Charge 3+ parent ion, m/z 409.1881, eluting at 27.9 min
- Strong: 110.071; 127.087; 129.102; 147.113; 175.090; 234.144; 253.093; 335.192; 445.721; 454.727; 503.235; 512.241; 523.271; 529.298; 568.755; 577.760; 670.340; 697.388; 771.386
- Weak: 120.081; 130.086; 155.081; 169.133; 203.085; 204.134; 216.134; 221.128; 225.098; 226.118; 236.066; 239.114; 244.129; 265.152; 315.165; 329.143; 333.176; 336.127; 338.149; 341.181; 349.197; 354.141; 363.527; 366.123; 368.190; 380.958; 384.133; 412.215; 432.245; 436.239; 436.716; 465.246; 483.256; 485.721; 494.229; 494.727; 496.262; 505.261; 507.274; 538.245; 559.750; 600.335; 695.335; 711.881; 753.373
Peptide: AMDHTFSTTSK
How sure: 99%
Lower-ranked matches: none
Elemental formula: C51H80N14O19S; Mass error: -1.6 ppm; Matched intensity: 62%; Backbone bonds with an ion: 10 of 10; Protein match: Reticulon-1 (RTN1, Q16799); Position in protein: 88-98; Taxon: Homo sapiens; Measured neutral mass: 1224.542 Da
What each peak is: y(1) = 147.113 | y(2) = 234.144 | y(3) = 335.192 | y(4) = 436.239 | y(5) = 523.271 | y(6) = 670.340 | y(7) = 771.386 | y(8)^2 = 454.727 | y(9)^2 = 512.241 | y(10)^2 = 577.760 | b(2) = 203.085 | y(1)-H2O = 129.102 | y(1)-NH3 = 130.086 | y(2)-H2O = 216.134 | y(5)-H2O = 505.261 | y(7)-H2O = 753.373 | y(8)-H2O^2 = 445.721 | y(9)-H2O^2 = 503.235 | y(10)-H2O^2 = 568.755 | a(2) = 175.090 | int DH-CO = 225.098 | int HT = 239.114 | int DH = 253.093 | int DHT-H2O = 336.127 | int DHT = 354.141 | int MDH = 384.133 | immonium H = 110.071 | immonium F = 120.081

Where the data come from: Sample species: Homo sapiens. Dissociation method: HCD.